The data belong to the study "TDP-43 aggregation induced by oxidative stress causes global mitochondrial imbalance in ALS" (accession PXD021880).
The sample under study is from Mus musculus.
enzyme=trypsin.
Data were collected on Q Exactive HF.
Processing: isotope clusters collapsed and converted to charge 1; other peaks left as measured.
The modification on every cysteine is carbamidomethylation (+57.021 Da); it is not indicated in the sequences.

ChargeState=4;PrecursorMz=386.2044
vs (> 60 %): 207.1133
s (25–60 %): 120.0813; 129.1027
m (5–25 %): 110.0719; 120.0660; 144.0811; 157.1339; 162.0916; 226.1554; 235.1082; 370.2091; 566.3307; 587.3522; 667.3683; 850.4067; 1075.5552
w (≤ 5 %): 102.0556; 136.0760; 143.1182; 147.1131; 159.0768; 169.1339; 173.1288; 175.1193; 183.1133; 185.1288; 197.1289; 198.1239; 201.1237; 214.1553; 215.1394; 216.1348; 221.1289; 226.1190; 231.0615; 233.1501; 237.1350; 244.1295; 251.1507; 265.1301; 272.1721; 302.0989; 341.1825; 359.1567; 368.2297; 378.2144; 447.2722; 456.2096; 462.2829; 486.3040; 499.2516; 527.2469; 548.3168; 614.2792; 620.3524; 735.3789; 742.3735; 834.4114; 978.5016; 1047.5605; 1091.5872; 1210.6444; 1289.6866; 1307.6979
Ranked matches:
1. SFPKDDASKPVHLT	0.90
Mods: none | Formula: C69H108N18O22 | Share of listed intensity explained: 57% | Backbone bonds with an ion: 6 of 13 | Protein match: Large ribosomal subunit protein uL3 (Rpl3, P27659) | Organism: Mus musculus
Ions assigned: 120.0660 y1, 233.1501 y2, 370.2091 y3, 566.3307 y5, 1210.6444 y11, 1307.6979 y12, 235.1082 b2, 102.0556 y1-H2O, 215.1394 y2-H2O, 548.3168 y5-H2O, 1289.6866 y12-H2O, 207.1133 a2, 159.0768 internal AS, 169.1339 internal PV-CO, 197.1289 internal PV, 198.1239 internal SK-H2O, 216.1348 internal SK, 226.1554 internal PK, 231.0615 internal DD, 237.1350 internal VH, 244.1295 internal KD, 251.1507 internal HL, 302.0989 internal DDA, 341.1825 internal PKD, 359.1567 internal KDD, 447.2722 internal PVHL, 456.2096 internal PKDD, 462.2829 internal KPVH, 527.2469 internal PKDDA, 614.2792 internal PKDDAS, 110.0719 immonium H, 120.0813 immonium F